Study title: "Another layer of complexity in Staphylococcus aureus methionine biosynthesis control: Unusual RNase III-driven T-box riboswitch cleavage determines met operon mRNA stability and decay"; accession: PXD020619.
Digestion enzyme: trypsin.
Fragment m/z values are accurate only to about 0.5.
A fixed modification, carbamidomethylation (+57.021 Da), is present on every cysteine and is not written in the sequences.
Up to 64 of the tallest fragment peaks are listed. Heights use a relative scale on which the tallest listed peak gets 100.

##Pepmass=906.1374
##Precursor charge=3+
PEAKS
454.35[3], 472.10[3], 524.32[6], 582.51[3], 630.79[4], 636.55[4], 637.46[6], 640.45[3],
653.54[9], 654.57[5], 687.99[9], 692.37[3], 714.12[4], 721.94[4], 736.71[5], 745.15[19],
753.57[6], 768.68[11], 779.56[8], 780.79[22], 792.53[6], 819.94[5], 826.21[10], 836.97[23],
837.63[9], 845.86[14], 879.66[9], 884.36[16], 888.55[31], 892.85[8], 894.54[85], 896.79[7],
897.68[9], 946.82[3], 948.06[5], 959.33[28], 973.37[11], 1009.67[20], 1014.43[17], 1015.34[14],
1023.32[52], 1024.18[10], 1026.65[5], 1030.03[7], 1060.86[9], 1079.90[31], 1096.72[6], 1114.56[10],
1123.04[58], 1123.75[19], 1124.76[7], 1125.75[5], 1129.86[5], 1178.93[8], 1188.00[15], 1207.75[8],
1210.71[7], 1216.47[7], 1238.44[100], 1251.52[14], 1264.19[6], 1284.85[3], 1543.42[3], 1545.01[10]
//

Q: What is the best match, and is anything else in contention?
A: QLTESLQDELANNK[Label:13C(6)15N(2)]DLQDALNSIK[Label:13C(6)15N(2)], 99%

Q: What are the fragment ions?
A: b4-H2O (454.35) | b4 (472.10) | y5 (582.51) | y11^2 (630.79) | y6 (653.54) | y6 isotope (654.57) | y12^2 (687.99) | y13^2 (745.15) | y14^2 (780.79) | y15^2 (836.97) | b15-NH3^2 or b15-H2O^2 (845.86) | y17^2 (959.33) | y9 (1009.67) | y18^2 (1023.32) | y19^2 (1079.90) | y20-NH3^2 or y20-H2O^2 (1114.56) | y20^2 (1123.04) | y21^2 (1188.00) | b11-H2O (1210.71) | y22^2 (1238.44)

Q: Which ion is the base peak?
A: At m/z 1238.44: y22^2, corresponding to the last 22 residues (TESLQDELANNKDLQDALNSIK), charge 2+.